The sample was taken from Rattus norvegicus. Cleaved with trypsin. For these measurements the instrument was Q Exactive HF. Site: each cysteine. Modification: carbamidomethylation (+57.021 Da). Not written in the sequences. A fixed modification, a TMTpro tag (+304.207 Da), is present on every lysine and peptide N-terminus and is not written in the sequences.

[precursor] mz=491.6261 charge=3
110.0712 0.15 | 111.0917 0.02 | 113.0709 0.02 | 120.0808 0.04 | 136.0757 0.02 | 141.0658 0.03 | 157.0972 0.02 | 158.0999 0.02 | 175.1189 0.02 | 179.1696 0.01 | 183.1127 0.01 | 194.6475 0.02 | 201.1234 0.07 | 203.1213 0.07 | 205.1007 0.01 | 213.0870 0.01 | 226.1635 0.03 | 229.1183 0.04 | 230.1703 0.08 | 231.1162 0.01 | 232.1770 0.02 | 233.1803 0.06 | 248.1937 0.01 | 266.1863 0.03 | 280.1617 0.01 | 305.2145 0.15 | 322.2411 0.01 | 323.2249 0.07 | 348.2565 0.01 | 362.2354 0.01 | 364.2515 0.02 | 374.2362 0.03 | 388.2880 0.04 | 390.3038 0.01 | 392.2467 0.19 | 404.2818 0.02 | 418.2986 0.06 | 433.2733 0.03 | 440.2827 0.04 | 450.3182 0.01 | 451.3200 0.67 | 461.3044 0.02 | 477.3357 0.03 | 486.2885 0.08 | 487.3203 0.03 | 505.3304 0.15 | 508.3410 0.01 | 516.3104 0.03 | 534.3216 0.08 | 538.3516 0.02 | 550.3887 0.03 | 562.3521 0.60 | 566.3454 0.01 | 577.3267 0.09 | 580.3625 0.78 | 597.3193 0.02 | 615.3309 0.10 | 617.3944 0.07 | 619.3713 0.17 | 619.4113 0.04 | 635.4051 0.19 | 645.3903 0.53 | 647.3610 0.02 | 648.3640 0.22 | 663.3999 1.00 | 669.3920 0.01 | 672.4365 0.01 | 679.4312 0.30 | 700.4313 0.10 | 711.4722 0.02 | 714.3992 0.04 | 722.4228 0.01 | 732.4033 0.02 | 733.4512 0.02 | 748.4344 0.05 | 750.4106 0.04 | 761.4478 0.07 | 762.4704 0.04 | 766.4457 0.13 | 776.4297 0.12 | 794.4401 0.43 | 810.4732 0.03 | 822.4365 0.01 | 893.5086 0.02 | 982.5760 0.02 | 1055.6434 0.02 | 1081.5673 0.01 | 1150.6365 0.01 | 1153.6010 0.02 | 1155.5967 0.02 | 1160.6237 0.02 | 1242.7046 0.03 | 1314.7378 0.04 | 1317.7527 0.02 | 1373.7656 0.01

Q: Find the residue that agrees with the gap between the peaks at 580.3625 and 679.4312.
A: The step is 99.0687; valine (V) has residue mass 99.0684 and matches it.

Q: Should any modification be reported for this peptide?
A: Nope.

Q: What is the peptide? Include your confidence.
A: {"SIGTMVEK": "99%"}

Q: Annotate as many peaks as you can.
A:
201.1234 → int. VE-CO
203.1213 → int. MV-CO
226.1635 → y_1++
229.1183 → int. VE
231.1162 → int. MV
305.2145 → whole tag
364.2515 → a_1
392.2467 → b_1
451.3200 → y_1
477.3357 → a_2
487.3203 → b_2-H2O
505.3304 → b_2
562.3521 → b_3
580.3625 → y_2
635.4051 → a_4
645.3903 → b_4-H2O
663.3999 → b_4
679.4312 → y_3
766.4457 → a_5
776.4297 → b_5-H2O
794.4401 → b_5
810.4732 → y_4
893.5086 → b_6

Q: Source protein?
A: Mitochondrial intermediate peptidase (Mipep, Q01992), residues 142 to 149.

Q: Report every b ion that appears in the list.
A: b1, b2, b3, b4, b5 and b6.

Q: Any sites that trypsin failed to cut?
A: Missed cleavages: none.